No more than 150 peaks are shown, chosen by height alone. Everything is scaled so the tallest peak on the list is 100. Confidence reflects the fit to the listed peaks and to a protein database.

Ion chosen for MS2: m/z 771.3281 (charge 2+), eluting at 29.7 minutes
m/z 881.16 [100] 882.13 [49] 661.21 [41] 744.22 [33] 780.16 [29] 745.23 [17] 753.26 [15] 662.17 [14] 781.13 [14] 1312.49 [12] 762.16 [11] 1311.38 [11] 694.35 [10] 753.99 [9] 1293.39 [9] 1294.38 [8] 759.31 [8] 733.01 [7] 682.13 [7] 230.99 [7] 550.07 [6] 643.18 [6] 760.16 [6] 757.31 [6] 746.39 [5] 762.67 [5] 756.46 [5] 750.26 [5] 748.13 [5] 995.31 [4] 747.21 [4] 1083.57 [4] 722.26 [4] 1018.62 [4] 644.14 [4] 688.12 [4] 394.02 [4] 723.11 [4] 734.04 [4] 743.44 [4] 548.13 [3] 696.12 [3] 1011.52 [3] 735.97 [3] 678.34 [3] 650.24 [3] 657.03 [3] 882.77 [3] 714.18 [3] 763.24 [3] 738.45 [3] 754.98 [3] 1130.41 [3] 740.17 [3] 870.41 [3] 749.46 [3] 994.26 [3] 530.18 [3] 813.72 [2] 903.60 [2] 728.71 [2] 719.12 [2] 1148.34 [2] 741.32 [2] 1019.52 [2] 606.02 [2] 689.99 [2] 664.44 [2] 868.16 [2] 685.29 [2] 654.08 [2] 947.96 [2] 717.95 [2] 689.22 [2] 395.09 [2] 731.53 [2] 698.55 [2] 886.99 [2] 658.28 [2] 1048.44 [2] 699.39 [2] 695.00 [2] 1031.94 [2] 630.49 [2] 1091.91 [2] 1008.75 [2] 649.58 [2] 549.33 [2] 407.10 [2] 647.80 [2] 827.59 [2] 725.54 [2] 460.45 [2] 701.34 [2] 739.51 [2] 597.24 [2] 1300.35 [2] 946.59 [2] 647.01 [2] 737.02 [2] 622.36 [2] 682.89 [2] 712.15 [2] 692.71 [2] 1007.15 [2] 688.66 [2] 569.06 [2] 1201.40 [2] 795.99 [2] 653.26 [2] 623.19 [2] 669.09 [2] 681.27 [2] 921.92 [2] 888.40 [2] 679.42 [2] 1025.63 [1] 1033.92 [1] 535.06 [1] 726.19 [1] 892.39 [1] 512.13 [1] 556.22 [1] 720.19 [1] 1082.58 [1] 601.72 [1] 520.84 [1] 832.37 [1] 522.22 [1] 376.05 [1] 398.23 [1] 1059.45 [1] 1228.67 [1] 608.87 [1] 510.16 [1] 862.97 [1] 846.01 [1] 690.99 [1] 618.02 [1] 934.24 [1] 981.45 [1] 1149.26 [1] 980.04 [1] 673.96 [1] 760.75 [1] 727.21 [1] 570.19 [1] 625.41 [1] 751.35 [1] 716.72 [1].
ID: M[Oxidation]VETALTPDACYPD (highly likely)
Chemical formula: C65H100N14O25S2; Calculated monoisotopic mass: 1540.6425 Da; Precursor error: -0.6 ppm; Matched intensity: 51%; Protein's organism: Homo sapiens; Residues whose order the peaks leave open: M1-A5, P8-C11, P13-D14
Peak labels: 881.16: y8; 882.13: y8 isotope; 661.21: b6; 744.22: b7-H2O; 780.16: y7; 745.23: b7-H2O isotope; 662.17: b6 isotope; 781.13: y7 isotope; 1311.38: b12; 1293.39: b12-H2O; 1294.38: b12-H2O isotope; 230.99: y2; 550.07: y5-H2O; 643.18: b6-H2O; 394.02: y3; 548.13: b5; 1130.41: b11-H2O; 994.26: y9; 530.18: b5-H2O

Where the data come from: Sample organism: Homo sapiens. The protein sample was treated with trypsin for digestion. Run on LTQ Orbitrap Velos. MS2 resolution: low (0.5 m/z tolerance).